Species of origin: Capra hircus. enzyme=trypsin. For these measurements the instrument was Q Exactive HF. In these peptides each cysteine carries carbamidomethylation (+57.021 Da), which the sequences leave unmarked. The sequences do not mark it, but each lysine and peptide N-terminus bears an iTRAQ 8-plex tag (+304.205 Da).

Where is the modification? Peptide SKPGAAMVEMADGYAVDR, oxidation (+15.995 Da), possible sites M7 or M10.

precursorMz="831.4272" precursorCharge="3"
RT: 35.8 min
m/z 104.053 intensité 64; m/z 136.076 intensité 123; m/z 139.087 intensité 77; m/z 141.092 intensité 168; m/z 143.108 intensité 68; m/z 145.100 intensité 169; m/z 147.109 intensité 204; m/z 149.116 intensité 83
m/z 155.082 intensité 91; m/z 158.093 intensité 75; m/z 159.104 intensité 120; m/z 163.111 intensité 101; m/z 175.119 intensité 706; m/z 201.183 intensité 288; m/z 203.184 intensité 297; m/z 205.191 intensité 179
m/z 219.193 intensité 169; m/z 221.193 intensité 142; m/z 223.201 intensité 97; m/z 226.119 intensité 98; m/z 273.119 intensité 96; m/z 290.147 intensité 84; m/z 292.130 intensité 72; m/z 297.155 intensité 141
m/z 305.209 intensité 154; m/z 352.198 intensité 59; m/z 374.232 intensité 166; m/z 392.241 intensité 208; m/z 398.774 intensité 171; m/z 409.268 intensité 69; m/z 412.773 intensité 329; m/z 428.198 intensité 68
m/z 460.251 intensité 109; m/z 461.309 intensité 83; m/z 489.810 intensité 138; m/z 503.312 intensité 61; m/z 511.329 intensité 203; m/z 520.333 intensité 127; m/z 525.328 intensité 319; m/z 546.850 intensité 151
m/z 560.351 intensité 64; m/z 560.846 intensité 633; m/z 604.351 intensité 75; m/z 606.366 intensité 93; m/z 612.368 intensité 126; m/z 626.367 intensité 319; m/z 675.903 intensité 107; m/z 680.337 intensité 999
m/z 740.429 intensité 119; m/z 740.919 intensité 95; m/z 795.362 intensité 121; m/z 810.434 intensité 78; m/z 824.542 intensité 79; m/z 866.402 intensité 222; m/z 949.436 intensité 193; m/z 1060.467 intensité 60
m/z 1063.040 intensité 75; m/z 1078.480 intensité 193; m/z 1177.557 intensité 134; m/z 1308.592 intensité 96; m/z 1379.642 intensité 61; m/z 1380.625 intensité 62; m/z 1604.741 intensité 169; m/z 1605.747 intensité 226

The site of modification is M10; the peptide is SKPGAAMVEM(+15.99)ADGYAVDR. The evidence from b7(2+) at 626.367, b8(2+) at 675.903 and b9(2+) at 740.429 fits M10 and not M7.

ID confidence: secure
Interpreted peaks: y1 +R (175.12), y2 +D (290.15), y4 +AV (460.25), y6 +GY (680.34), y7 +D (795.36), y8 +A (866.40), b1 +S (392.24), b2 +K (824.54), b2(2+) (412.77), b3(2+) +P (461.31), b4(2+) +G (489.81), b5(2+) +A (525.33), b6(2+) +A (560.85), b7(2+) +M (626.37), b8(2+) +V (675.90), b9(2+) +E (740.43), y1-17 (158.09), y2-17 (273.12), y9-64 (949.44), y10-64 (1078.48), y12-64 (1308.59), y16-64 (1604.74), int PG (155.08), int PGA (226.12), int GYA (292.13), int PGAA (297.16), int PGAAM (428.20), immonium M (104.05), immonium Y (136.08), y16-64 13C (1605.75)